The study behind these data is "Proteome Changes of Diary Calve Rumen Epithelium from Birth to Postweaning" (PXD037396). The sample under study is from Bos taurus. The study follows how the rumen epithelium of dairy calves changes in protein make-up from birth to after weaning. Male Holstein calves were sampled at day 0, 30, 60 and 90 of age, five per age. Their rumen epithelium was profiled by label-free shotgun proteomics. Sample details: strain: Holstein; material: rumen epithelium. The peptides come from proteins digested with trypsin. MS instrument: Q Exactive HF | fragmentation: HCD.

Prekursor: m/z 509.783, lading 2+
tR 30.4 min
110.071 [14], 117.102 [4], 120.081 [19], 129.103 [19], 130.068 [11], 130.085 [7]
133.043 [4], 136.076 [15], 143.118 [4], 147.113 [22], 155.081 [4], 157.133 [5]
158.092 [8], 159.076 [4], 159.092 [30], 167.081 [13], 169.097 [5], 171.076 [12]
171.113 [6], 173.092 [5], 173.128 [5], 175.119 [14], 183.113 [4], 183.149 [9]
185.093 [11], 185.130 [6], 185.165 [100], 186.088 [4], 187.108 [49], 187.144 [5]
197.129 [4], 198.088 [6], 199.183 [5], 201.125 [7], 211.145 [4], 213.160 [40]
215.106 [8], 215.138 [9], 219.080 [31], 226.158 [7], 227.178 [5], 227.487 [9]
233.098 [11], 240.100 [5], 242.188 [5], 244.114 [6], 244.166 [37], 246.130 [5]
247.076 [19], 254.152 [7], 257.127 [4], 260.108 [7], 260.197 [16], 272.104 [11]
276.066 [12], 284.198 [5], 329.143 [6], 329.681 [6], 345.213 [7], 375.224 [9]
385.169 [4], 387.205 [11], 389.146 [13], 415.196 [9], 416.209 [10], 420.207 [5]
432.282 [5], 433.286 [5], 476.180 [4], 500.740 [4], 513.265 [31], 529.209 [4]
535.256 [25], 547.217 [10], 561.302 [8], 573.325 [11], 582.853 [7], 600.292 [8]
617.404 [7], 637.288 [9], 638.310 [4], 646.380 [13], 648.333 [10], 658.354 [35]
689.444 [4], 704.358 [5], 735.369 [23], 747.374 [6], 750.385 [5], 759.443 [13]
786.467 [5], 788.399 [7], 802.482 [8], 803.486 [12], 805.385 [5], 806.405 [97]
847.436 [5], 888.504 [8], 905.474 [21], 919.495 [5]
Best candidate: IVASIC[Carbamidomethyl]DLK
Reliability: moderate, 70%
Could also be: IVASLC[Carbamidomethyl]DLK (very low, 30%)
Fragment assignments (top candidate): y1 at 147.113, y2 at 260.197, y3 at 375.224, y4 at 535.256, y5 at 648.333, y6 at 735.369, y7 at 806.405, y8 at 905.474, b2 at 213.160, b3 at 284.198, y1-H2O at 129.103, y1-NH3 at 130.085, y2-H2O at 242.188, y7-H2O at 788.399, a2 at 185.165, internal IC[Carbamidomethyl]D at 389.146, internal SIC[Carbamidomethyl]D at 476.180, imm. C(cam) at 133.043